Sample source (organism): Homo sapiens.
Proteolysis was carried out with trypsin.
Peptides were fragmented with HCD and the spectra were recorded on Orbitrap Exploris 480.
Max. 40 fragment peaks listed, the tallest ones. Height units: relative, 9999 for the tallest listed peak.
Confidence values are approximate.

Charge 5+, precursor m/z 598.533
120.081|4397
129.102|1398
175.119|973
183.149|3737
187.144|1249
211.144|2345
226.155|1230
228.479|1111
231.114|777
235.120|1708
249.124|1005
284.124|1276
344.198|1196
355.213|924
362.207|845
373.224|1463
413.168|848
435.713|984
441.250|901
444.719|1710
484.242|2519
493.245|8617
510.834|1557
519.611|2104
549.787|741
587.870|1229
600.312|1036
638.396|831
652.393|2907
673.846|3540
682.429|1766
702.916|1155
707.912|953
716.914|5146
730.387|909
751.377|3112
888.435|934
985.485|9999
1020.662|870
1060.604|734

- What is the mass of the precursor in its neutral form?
  The value is 2987.629 Da, the product of (m/z − 1.00728) and 5.

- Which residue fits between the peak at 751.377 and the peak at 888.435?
  The step is 137.058; histidine (H) has residue mass 137.059 and matches it.

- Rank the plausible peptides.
  KPFPLVKPLPGEEPLFTIPHTQEAFR
ID confidence: 0.99
Lower-ranked matches: none

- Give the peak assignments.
  985.485 y8, 493.245 y8^2+, 716.914 b13^2+, 120.081 immonium F, 183.149 internal PL-CO, 673.846 y11^2+, 751.377 y6, 652.393 b12^2+, 484.242 y8-H2O^2+, 211.144 internal PL, 519.611 y13^3+, 682.429 b6, 444.719 y7^2+, 235.120 internal PH, 510.834 b9^2+, 373.224 b3, 284.124 internal PGE, 226.155 b2, 587.870 b11^2+, 344.198 internal LFT-H2O, 600.312 y10^2+, 249.124 internal FT, 435.713 y7-H2O^2+, 175.119 y1, 707.912 b13-H2O^2+, 888.435 y7, 355.213 b3-H2O, 730.387 y12^2+, 1020.662 b9, 413.168 internal PGEE, 362.207 internal LFT, 231.114 internal FT-H2O, 549.787 y9^2+

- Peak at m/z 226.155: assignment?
  The peak at m/z 226.155 comes from b2, that is, the first 2 residues (KP), charge 1+.

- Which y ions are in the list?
  y1, y6, y7, y8, y9, y10, y11, y12 and y13.

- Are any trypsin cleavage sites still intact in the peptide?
  No missed cleavages.

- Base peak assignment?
  The peak at m/z 985.485 is the ion y8, which here means the last 8 residues (PHTQEAFR), charge 1+.